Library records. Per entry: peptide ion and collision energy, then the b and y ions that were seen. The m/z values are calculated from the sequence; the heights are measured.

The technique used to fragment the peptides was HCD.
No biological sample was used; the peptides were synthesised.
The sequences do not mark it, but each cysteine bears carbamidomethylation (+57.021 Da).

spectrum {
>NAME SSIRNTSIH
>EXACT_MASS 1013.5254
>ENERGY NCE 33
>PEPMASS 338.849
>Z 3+
# Ion m/z | I(rel) | Ion
156.0768 | 999 | y1
175.0713 | 51 | b2
269.1608 | 38 | y2
356.1928 | 28 | y3
420.7379 | 30 | y7++
464.2540 | 20 | y8++
659.3471 | 107 | b6
727.3846 | 21 | y6
}

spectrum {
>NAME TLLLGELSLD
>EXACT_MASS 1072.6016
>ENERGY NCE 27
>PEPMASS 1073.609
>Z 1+
# Ion m/z | I(rel) | Ion
215.1390 | 331 | b2
247.1288 | 70 | y2
328.2231 | 896 | b3
334.1609 | 109 | y3
441.3072 | 330 | b4
447.2449 | 95 | y4
498.3286 | 230 | b5
576.2875 | 54 | y5
627.3712 | 999 | b6
633.3090 | 124 | y6
740.4553 | 371 | b7
746.3931 | 171 | y7
827.4873 | 222 | b8
859.4771 | 115 | y8
940.5714 | 40 | b9
}

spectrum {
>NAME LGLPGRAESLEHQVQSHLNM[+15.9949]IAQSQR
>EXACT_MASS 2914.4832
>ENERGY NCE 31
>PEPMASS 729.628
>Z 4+
# Ion m/z | I(rel) | Ion
171.1128 | 516 | b2
175.1190 | 447 | y1
284.1969 | 276 | b3
390.2096 | 164 | y3
482.2375 | 164 | y8++
518.2681 | 254 | y4
589.3052 | 999 | y5
598.3005 | 336 | y15+++
613.9869 | 179 | b17+++
630.8384 | 334 | b12++
689.6959 | 592 | b19+++
694.8677 | 372 | b13++
702.3893 | 674 | y6
708.0201 | 161 | y18+++
714.8542 | 179 | y12++
738.7076 | 601 | b20+++
764.3884 | 304 | y13++
776.4023 | 211 | b21+++
808.4312 | 308 | b15++
828.4177 | 385 | y14++
849.4247 | 339 | y7
878.1052 | 473 | y23+++
896.9472 | 245 | y15++
920.4766 | 491 | b17++
963.4677 | 535 | y8
1123.6106 | 430 | b11
}

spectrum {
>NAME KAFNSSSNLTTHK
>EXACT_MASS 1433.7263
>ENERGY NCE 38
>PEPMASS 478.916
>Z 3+
# Ion m/z | I(rel) | Ion
147.1128 | 395 | y1
200.1394 | 232 | b2
243.6372 | 61 | y4++
284.1717 | 865 | y2
347.2078 | 134 | b3
385.2194 | 417 | y3
444.2327 | 528 | y8++
461.2507 | 88 | b4
486.2671 | 999 | y4
548.2827 | 251 | b5
599.3511 | 362 | y5
618.3044 | 96 | y11++
635.3148 | 156 | b6
713.3940 | 236 | y6
722.3468 | 157 | b7
800.4261 | 167 | y7
836.3897 | 277 | b8
}